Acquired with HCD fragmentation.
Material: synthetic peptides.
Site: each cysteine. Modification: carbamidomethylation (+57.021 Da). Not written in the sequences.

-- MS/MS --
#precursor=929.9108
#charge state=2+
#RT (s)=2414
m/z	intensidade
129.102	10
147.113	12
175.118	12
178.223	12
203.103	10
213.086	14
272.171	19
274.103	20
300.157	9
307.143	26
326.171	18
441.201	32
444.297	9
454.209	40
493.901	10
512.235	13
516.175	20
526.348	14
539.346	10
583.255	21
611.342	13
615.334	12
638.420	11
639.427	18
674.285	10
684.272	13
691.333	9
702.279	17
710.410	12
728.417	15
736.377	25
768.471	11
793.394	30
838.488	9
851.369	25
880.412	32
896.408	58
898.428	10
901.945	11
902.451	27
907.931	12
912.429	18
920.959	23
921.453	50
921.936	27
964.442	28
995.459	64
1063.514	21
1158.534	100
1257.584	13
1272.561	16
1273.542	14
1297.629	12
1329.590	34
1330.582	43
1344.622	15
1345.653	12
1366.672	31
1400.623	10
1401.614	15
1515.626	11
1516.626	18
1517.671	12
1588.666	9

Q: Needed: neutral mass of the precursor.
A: 1857.807 Da, which is the difference m/z − 1.00728 multiplied by 2.

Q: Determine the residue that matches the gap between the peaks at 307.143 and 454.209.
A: The peaks are 147.066 apart, matching phenylalanine (F) with residue mass 147.068.

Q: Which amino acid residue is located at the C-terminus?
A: K, that is, lysine.

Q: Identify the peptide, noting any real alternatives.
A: ETLDAGNYDSPLEFCK
Probability: 99%

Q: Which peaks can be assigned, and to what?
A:
mz,ion
129.102,y1-H2O
147.113,y1
203.103,a2
213.086,b2-H2O
300.157,internal LDA
307.143,y2
326.171,b3-H2O
441.201,b4-H2O
454.209,y3
512.235,b5-H2O
583.255,y4
684.272,b7-NH3
793.394,y6
880.412,y7
995.459,y8
1158.534,y9
1272.561,y10
1329.590,y11
1330.582,y11 13C
1400.623,y12
1515.626,y13
1516.626,y13 13C

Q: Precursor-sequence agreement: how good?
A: Calculated m/z: 929.9118; error: -1.1 ppm.

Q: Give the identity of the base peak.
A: The signal at m/z 1158.534 corresponds to y9, namely the last 9 residues (YDSPLEFCK), charge 1+.

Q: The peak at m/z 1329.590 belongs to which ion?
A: You are looking at y11 at m/z 1329.590, which corresponds to the last 11 residues (GNYDSPLEFCK), charge 1+.